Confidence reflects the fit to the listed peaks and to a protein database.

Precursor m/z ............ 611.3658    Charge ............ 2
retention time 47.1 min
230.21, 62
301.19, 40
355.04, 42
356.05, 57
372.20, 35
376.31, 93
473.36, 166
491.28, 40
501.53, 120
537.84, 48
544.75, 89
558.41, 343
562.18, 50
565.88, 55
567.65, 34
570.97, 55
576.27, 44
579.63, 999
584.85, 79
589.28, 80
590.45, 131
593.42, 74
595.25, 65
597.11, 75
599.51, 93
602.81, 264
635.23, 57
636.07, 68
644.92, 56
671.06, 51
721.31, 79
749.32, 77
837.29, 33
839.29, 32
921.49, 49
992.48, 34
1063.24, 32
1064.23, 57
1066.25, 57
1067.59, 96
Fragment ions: {"b1": 301.19, "b2": 372.20, "y1": 376.31, "y2 or a3": 473.36, "b3": 501.53, "b5": 749.32, "y6": 921.49}
Top hit: (+229.16)-AAETFPK(+229.16) (prob. 99%)
Elemental formula: C51[13C]8H94N10[15N]2O15 | Mass error: -0.0 ppm | Share of listed intensity explained: 14% | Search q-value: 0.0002 | Protein match: Transcription factor Gibbin (AHDC1, Q5TGY3) | Location: 940-946 | Species: Homo sapiens | Observed mass: 1220.717 Da | Order not fixed by the main ion series: T4-F5

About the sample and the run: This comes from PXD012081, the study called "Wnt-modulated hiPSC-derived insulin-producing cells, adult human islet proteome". The sample is from Homo sapiens. The sample: run type: fraction series; material: hiPSC-derived pancreatic endocrine cells and adult pancreatic islets (mixed in TMT pool); extract: basic pH reversed-phase peptide fraction. The protein sample was treated with trypsin for digestion. Data were collected with CID fragmentation on Orbitrap Fusion. Fragment m/z values are accurate only to about 0.5.